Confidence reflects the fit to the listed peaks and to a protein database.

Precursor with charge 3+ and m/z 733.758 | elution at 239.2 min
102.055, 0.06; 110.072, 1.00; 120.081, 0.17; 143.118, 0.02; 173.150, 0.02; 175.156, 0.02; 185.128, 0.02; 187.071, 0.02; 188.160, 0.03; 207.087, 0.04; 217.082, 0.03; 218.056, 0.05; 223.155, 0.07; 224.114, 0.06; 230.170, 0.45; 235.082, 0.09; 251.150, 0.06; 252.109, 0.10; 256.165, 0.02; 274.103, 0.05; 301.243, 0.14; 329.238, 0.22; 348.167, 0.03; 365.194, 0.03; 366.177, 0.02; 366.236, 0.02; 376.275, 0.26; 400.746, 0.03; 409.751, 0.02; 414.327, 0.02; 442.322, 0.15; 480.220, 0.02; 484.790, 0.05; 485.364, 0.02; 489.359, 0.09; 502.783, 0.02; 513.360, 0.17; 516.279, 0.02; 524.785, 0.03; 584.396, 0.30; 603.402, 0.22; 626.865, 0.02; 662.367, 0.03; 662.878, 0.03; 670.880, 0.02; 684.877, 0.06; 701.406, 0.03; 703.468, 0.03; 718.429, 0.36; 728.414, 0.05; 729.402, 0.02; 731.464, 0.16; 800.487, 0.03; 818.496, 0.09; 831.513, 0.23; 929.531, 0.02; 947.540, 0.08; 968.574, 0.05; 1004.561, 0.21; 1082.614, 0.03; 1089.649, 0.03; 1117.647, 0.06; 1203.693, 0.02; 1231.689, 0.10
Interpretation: [TMT6plex]-VLAAFSEGLNHLDNLK[TMT6plex] [confident]
Explained intensity: 90% | Cleavages seen: 15 of 15 | Measured neutral mass: 2198.252 Da | Order not shown by the fragments: none
Peak annotations:
| m/z | ion |
|---|---|
| 376.28 | y1 +K[TMT6plex] |
| 489.36 | y2 +L |
| 603.40 | y3 +N |
| 718.43 | y4 +D |
| 831.51 | y5 +L |
| 968.57 | y6 +H |
| 484.79 | y6++ |
| 1082.61 | y7 +N |
| 626.87 | y9++ +GL |
| 329.24 | b1 +[TMT6plex]-V |
| 442.32 | b2 +L |
| 513.36 | b3 +A |
| 584.40 | b4 +A |
| 731.46 | b5 +F |
| 818.50 | b6 +S |
| 947.54 | b7 +E |
| 1004.56 | b8 +G |
| 1117.65 | b9 +L |
| 1231.69 | b10 +N |
| 684.88 | b11++ +H |
| 701.41 | y4-NH3 |
| 800.49 | b6-H2O |
| 929.53 | b7-H2O |
| 301.24 | a1 |
| 414.33 | a2 |
| 485.36 | a3 |
| 703.47 | a5 |
| 1089.65 | a9 |
| 1203.69 | a10 |
| 185.13 | LA internal |
| 187.07 | EG internal |
| 217.08 | SE internal |
| 223.16 | HL-CO internal |
| 224.11 | NH-CO internal |
| 251.15 | HL internal |
| 252.11 | NH internal |
| 256.17 | LAA internal |
| 274.10 | SEG internal |
| 365.19 | LNH internal |
| 366.18 | HLD internal |
| 480.22 | NHLD internal |
| 102.06 | imm E |
| 110.07 | imm H |
| 120.08 | imm F |
| 230.17 | intact tag |

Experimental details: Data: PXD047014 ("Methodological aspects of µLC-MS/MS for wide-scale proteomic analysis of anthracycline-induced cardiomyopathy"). This sample is of Oryctolagus cuniculus origin. The sample: strain: New Zealand White; material: left ventricular myocardium; tmt channels: daunorubicin-treated and saline control, 3 animals each. Protease used: trypsin. The spectra come from Q Exactive, and fragmentation was by HCD.